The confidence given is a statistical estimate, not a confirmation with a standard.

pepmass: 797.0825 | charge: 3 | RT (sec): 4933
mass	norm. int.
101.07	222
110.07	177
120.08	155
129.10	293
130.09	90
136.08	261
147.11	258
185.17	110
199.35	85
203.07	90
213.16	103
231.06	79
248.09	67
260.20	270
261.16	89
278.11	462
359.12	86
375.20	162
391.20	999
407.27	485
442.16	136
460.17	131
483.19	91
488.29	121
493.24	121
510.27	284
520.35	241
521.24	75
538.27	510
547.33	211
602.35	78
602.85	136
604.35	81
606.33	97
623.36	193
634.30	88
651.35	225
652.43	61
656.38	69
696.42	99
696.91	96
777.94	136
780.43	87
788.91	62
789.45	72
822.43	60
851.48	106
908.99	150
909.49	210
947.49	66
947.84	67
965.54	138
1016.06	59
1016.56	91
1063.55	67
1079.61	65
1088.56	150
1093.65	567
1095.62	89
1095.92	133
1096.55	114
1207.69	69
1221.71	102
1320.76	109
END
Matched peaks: 147.11 -> y(1) +K; 652.43 -> y(5); 1093.65 -> y(10); 547.33 -> y(10) 2+; 1221.71 -> y(11) +Q; 696.42 -> y(13) 2+ +GI; 777.94 -> y(14) 2+ +Y; 851.48 -> y(15) 2+ +F; 908.99 -> y(16) 2+ +D; 965.54 -> y(17) 2+ +L; 1016.06 -> y(18) 2+ +T; 231.06 -> b(2) +DD; 359.12 -> b(3) +Q; 460.17 -> b(4) +T; 129.10 -> y(1)-H2O; 130.09 -> y(1)-NH3; 602.35 -> y(11)-H2O 2+; 602.85 -> y(11)-NH3 2+; 442.16 -> b(4)-H2O; 203.07 -> a(2); 483.19 -> internal-DFYG; 101.07 -> imm. Q; 110.07 -> imm. H; 120.08 -> imm. F; 136.08 -> imm. Y; 909.49 -> y(16) 2+ 13C; 1016.56 -> y(18) 2+ 13C
Rank 1: DDQTLDFYGIQPGSTVHVLRK - highly likely
Precursor error: +7.7 ppm
Explained intensity: 40%
Protein match: Ubiquitin-like protein 7 (Ubl7, Q91W67)
Species: Mus musculus

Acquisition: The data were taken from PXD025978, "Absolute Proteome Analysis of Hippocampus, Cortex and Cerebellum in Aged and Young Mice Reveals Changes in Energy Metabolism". The sample was prepared from Mus musculus. Sample details: strain: C57BL/10J; extract: SDS lysate, MED FASP LysC and trypsin digest. Digestion was done with trypsin. The fragmentation method was HCD, and the measurements were made on Q Exactive HF.